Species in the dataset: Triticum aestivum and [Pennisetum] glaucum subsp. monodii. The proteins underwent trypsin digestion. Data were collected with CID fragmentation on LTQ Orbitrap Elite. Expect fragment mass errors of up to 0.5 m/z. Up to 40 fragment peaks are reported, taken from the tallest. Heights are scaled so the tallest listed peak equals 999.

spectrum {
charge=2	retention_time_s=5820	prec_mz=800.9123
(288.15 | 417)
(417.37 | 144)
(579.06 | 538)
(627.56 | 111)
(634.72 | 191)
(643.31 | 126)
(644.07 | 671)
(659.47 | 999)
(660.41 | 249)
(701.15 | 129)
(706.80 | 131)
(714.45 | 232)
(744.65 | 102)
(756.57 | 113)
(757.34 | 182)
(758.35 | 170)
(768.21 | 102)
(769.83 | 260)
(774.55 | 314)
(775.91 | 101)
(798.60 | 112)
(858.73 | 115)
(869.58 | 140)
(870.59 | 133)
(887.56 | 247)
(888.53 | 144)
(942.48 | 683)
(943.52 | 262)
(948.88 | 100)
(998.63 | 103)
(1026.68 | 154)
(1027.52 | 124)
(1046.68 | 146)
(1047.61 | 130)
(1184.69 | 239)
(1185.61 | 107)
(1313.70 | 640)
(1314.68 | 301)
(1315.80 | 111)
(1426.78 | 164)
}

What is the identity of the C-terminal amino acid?
Arginine [R].

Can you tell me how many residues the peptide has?
Length: 13 residues.

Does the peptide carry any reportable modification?
Yes, report acetylation on the N-terminus.

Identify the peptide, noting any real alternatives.
* [Acetyl]-SADELRLDLEELR 99%

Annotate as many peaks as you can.
mz,ion
288.15,a3
417.37,y3
579.06,y9^2
659.47,y5
660.41,y5+i
701.15,y11^2
714.45,b6
774.55,y6
869.58,y7-H2O
887.56,y7
888.53,y7+i
942.48,b8
943.52,b8+i
1026.68,y8-NH3
1027.52,y8-NH3+i
1184.69,b10
1185.61,b10+i
1313.70,b11
1314.68,b11+i
1426.78,b12

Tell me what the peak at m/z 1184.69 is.
mz=1184.69; ion=b10; description=the first 10 residues (SADELRLDLE), charge 1+

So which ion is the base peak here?
mz=659.47; ion=y5; description=the last 5 residues (LEELR), charge 1+

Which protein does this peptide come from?
Calcyclin-binding protein (LOC123070827, A0A077RQJ1, Triticum aestivum), residues 2 to 14 (not unique: other genes encoding it, 1).